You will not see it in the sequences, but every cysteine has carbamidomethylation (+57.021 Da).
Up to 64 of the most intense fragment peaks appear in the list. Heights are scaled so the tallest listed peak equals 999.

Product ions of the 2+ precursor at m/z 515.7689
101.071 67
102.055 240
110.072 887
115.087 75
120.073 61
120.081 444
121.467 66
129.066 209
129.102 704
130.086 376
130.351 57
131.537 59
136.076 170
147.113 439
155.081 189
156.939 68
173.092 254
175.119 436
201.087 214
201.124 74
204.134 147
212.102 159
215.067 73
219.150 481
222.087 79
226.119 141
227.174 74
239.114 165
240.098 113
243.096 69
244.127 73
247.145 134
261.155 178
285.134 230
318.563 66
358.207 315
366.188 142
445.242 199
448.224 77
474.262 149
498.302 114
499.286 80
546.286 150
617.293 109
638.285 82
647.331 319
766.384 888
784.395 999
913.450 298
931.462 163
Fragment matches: [(147.113, "y1"), (261.155, "y2"), (358.207, "y3"), (445.242, "y4"), (546.286, "y5"), (647.331, "y6"), (784.395, "y7"), (931.462, "y8"), (247.145, "b2"), (129.102, "y1-H2O"), (130.086, "y1-NH3"), (244.127, "y2-NH3"), (766.384, "y7-H2O"), (913.450, "y8-H2O"), (366.188, "b3-H2O"), (219.150, "a2"), (212.102, "internal PN"), (239.114, "internal HT"), (285.134, "internal FH"), (110.072, "H immonium"), (120.081, "F immonium")]
Putative peptide: VFHTTSPNK (99%)
Bonds covered: 8 of 8; From protein: Aggrecan core protein isoform X1 (acana, A0AC58G0T4); Species: Danio rerio; Stretches of unproven order: none

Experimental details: Sampled organism(s): Danio rerio. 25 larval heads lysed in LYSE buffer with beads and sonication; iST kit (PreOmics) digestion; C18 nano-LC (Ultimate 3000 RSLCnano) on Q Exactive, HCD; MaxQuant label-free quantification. Sample details: material: larval heads. Digestion protease: trypsin. For these measurements the instrument was Q Exactive. Peaks come from MaxQuant's processed lists, in which most multiply charged fragments are given as 1+.